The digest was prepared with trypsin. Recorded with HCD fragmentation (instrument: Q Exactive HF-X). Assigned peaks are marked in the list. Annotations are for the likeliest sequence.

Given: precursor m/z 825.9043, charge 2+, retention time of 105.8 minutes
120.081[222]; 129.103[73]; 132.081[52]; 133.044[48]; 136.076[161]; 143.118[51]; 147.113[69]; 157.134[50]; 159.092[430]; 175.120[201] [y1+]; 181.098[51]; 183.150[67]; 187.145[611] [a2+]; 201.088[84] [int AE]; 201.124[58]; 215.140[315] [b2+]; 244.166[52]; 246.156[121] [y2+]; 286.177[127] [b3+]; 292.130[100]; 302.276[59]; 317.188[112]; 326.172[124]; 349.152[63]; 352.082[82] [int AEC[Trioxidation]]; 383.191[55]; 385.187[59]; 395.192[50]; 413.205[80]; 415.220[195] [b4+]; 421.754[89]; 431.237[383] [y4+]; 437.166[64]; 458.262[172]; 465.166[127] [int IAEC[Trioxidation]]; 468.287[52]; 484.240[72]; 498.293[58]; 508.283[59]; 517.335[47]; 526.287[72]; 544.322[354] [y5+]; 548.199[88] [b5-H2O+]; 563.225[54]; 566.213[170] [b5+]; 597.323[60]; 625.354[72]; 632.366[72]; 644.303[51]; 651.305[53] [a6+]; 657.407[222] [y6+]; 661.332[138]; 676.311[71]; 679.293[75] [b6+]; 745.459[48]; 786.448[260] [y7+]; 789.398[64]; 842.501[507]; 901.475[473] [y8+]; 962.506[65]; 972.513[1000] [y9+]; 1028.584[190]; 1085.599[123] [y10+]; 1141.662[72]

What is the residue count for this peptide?
15 amino acid residues.

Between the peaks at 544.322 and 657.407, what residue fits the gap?
The gap comes to 113.085. The residue that fits is leucine or isoleucine (L/I), residue mass 113.084.

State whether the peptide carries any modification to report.
Yes, record trioxidation on C5.

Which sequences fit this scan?
* TIAEC[Trioxidation]LADEIINAAR (prob. 0.90)

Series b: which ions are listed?
b2, b3, b4, b5 and b6.

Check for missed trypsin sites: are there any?
Zero missed sites.

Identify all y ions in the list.
y1, y2, y4, y5, y6, y7, y8, y9 and y10.

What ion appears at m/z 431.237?
The peak at m/z 431.237 belongs to y4+, i.e. the last 4 residues (NAAR), charge 1+.